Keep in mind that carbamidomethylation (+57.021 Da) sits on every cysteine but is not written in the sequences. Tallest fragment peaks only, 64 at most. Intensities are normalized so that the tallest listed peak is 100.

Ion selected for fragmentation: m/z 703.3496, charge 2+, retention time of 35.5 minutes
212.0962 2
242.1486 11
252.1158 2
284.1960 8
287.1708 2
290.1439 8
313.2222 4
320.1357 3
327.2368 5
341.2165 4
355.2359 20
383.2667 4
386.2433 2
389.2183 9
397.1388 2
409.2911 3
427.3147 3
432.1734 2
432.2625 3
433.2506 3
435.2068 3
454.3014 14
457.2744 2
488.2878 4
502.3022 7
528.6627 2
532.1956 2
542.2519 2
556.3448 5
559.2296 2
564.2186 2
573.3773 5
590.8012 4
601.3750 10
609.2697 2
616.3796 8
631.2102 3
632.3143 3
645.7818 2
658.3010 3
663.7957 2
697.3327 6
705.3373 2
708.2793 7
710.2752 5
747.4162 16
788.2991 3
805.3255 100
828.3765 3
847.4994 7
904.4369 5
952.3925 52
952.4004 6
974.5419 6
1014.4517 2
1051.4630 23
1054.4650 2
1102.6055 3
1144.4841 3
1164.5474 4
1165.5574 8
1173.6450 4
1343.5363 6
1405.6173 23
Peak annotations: 290.1439 y2 | 564.2186 y4 | 708.2793 y6 | 805.3255 y7 | 952.3925 y8 | 1051.4630 y9 | 1164.5474 y10 | 632.3143 y11^2+ | 242.1486 b3 | 355.2359 b4 | 454.3014 b5 | 601.3750 b6 | 432.1734 y3-H2O | 788.2991 y7-NH3 | 327.2368 a4 | 573.3773 a6 | 284.1960 int AVI | 383.2667 int AVIV | 631.2102 int PGSNCD
Match: AAVIVFPGSNCDR (99%)
Modified residues: only the fixed ones
Chemical formula: C60H96N18O19S
Error: +1.9 ppm
Organism: Caulobacter vibrioides
Residues whose order the peaks leave open: G8-S9, N10-C11, D12-R13
Probably co-isolated: ACAQQVMALSIGR (2+), giving 559.2296 b5 | 616.3796 y6 | 658.3010 b6 | 747.4162 y7 | 974.5419 y9 | 1102.6055 y10 | 1173.6450 y11

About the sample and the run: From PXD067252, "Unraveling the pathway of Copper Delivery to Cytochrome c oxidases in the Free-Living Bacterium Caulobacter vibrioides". Sample species: Caulobacter vibrioides NA1000. Conditions of this sample: strain: NA1000; material: whole cells. The protease used was trypsin. Measured on timsTOF Pro.